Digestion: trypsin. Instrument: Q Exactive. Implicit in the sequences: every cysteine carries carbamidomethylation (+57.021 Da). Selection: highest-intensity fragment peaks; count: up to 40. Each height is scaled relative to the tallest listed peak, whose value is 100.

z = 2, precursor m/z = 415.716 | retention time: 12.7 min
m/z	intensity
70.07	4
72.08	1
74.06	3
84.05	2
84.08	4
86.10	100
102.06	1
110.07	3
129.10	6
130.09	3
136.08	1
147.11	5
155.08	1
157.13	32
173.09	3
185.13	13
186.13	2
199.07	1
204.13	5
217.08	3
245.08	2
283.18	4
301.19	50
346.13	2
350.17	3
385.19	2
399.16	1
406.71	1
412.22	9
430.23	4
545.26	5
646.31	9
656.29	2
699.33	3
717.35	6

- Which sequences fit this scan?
  LATDEPGK, 0.99

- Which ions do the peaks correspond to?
  immonium L/I at 86.10; y3 at 301.19; a2 at 157.13; b2 at 185.13; y6 at 646.31; y4-H2O at 412.22; y7 at 717.35; y1-H2O at 129.10; y1 at 147.11; y2 at 204.13; y5 at 545.26; immonium K-NH3 at 84.08; immonium P at 70.07; y4 at 430.23; y3-H2O at 283.18; int TD at 217.08; immonium T at 74.06; y7-H2O^2+ at 350.17; y7-H2O at 699.33; int AT at 173.09; y1-NH3 at 130.09; y2-H2O at 186.13; immonium E-H2O at 84.05; int TDE at 346.13; int DE at 245.08; p-H2O^2+ at 406.71; int PG at 155.08; immonium E at 102.06; int TD-H2O at 199.07

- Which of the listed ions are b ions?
  b2.

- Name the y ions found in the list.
  y1, y2, y3, y4, y5, y6 and y7.

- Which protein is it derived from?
  Coatomer subunit gamma (FUG_LOCUS251764, A0A2H3GTB5, Gibberella zeae), residues 738 to 745.

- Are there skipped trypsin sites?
  Zero missed sites.